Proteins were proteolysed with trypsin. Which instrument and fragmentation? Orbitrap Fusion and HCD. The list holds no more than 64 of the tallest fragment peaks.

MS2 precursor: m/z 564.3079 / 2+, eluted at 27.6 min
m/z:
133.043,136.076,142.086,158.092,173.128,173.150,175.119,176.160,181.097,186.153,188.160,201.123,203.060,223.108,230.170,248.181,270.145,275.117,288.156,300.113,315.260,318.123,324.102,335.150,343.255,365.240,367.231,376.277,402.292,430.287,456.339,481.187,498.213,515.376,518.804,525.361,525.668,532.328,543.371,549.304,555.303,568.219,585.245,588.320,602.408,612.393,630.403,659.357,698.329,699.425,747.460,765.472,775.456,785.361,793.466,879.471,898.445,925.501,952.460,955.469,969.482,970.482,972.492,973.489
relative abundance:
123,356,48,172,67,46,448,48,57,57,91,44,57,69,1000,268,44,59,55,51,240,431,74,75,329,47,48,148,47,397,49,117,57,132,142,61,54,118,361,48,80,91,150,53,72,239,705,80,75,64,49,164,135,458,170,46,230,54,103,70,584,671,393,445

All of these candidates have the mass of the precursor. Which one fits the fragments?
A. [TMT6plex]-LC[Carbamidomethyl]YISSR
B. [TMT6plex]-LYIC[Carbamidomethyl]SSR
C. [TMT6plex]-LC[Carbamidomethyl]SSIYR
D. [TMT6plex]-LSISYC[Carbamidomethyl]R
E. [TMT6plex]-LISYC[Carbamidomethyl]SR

The answer is D. b and y ions that find a matching peak: 3 for A, 3 for B, 3 for C, 11 for D and 6 for E.

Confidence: 99%
Identified fragments: 133.04 imm C(cam), 136.08 imm Y, 158.09 y1-NH3, 173.13 internal SI-CO, 175.12 y1, 201.12 internal SI, 230.17 cleaved tag, 270.15 internal SIS-H2O, 288.16 internal SIS, 315.26 a1, 318.12 y2-NH3, 324.10 internal YC[Carbamidomethyl], 335.15 y2, 343.26 b1, 402.29 a2, 430.29 b2, 481.19 y3-NH3, 498.21 y3, 515.38 a3, 525.36 b3-H2O, 543.37 b3, 555.30 p-H2O^2+, 568.22 y4-NH3, 585.25 y4, 602.41 a4, 612.39 b4-H2O, 630.40 b4, 698.33 y5, 765.47 a5, 775.46 b5-H2O, 785.36 y6, 793.47 b5